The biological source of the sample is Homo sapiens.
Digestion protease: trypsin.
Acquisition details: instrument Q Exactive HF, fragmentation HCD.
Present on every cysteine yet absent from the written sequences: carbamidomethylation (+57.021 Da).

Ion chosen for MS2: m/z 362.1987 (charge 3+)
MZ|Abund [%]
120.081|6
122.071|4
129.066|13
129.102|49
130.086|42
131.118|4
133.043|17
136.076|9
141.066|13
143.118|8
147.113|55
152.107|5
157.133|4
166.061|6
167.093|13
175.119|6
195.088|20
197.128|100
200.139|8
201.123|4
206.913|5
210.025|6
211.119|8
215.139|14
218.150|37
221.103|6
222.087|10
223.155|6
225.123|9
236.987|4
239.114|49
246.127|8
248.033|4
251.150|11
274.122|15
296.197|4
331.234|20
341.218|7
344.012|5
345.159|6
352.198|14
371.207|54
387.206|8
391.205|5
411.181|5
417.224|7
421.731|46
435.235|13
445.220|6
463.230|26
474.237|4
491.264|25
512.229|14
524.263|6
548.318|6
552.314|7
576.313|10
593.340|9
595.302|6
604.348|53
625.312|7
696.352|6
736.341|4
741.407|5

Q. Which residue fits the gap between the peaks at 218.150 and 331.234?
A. Here the gap is 113.084, a match for leucine or isoleucine (L/I) with its residue mass of 113.084.

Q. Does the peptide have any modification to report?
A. No, none.

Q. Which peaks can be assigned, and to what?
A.
147.113,y1 +K
218.150,y2 +A
331.234,y3 +L
491.264,y4 +C
604.348,y5 +L
741.407,y6 +H
371.207,y6++
421.731,y7++ +T
129.102,y1-H2O
130.086,y1-NH3
200.139,y2-H2O
201.123,y2-NH3
474.237,y4-NH3
225.123,b2-H2O
463.230,b4-H2O
576.313,b5-H2O
736.341,b6-H2O
215.139,a2
211.119,TH-CO internal
221.103,TH-H2O internal
223.155,HL-CO internal
239.114,TH internal
246.127,LC-CO internal
251.150,HL internal
274.122,LC internal
345.159,CLA internal
352.198,LTH internal
387.206,LCL internal
411.181,HLC internal
512.229,THLC internal
524.263,HLCL internal
133.043,immonium C(cam)

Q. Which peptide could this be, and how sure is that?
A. ELTHLCLAK
How sure: 99%

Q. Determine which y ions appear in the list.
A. y1, y2, y3, y4, y5, y6 and y7.

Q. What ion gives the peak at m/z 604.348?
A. At m/z 604.348: y5, corresponding to the last 5 residues (LCLAK), charge 1+.